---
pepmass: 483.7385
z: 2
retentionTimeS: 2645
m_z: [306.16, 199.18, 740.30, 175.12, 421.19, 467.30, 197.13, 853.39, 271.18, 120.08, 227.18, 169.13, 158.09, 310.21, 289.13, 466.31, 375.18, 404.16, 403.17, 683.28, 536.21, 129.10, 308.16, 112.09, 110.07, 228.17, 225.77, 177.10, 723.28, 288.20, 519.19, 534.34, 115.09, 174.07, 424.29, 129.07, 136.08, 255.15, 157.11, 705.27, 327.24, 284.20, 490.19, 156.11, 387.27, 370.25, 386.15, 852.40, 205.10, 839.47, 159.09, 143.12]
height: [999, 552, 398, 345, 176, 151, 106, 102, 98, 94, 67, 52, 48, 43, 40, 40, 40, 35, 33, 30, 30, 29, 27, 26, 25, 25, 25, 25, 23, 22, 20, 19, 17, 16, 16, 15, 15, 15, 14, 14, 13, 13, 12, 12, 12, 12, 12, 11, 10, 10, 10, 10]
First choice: IIGFDN[+0.9840]MR
Estimated probability: 99%
Other candidates: none in contention
PTMs: deamidation on N6 | Elemental formula: C42H67N11O13S | Theoretical neutral mass: 965.4641 Da | Explained intensity: 77% | Bond coverage: 7 of 7 | Precursor neutral mass: 965.462 Da | Order not shown by the fragments: none
Labelled peaks: 175.12 -> y1+; 306.16 -> y2+; 421.19 -> y3+; 536.21 -> y4+; 683.28 -> y5+; 740.30 -> y6+; 853.39 -> y7+; 227.18 -> b2+; 284.20 -> b3+; 157.11 -> y1-H2O+; 158.09 -> y1-NH3+; 289.13 -> y2-NH3+; 403.17 -> y3-H2O+; 404.16 -> y3-NH3+; 519.19 -> y4-NH3+; 723.28 -> y6-NH3+; 199.18 -> a2+; 177.10 -> GF-CO internal; 205.10 -> GF internal; 112.09 -> immonium R-NH3; 120.08 -> immonium F

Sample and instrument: The origin of the sample is Triticum aestivum. Protoplasts harvested 16 h after transfection, lysed, immunoprecipitated on beads, glycine elution; SDS lysis, overnight trypsin digestion, C18 desalting; nanoLC (Easy nLC) Q Exactive LC-MS/MS, data-dependent acquisition. Recorded for this sample: material: protoplasts; genotype: transient expression of TaSGT1-GFP; treatment: bait TaSGT1-GFP; time: 16 h after transfection; extract: immunoprecipitation eluate. Proteolysis: trypsin. The spectra were recorded with HCD fragmentation.